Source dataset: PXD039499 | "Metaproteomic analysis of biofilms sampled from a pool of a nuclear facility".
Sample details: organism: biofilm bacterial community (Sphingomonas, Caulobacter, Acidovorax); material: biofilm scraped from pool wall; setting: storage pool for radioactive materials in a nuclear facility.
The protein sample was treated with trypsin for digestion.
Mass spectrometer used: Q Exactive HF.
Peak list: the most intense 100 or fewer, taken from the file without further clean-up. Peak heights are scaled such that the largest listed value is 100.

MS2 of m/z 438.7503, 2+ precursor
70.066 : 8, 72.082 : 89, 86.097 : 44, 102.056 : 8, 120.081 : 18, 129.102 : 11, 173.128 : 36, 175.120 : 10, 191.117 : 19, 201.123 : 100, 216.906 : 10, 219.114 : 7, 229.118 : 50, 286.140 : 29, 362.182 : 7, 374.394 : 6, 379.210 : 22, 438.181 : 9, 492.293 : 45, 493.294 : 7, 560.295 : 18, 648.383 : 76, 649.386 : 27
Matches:
* VEGVIFGR (confidence 99%)
Theoretical neutral mass: 875.4865 Da
Mass error: -0.5 ppm
Matched intensity: 81%
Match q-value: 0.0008
Precursor neutral mass: 875.486 Da
Stretches of unproven order: V1-E2, F6-G7
Peak assignments: 175.120 (y1) | 379.210 (y3) | 492.293 (y4) | 648.383 (y6) | 229.118 (b2) | 286.140 (b3) | 362.182 (y3-NH3) | 201.123 (a2) | 72.082 (V immonium) | 86.097 (L/I immonium) | 102.056 (E immonium) | 120.081 (F immonium) | 493.294 (y4 13C) | 649.386 (y6 13C)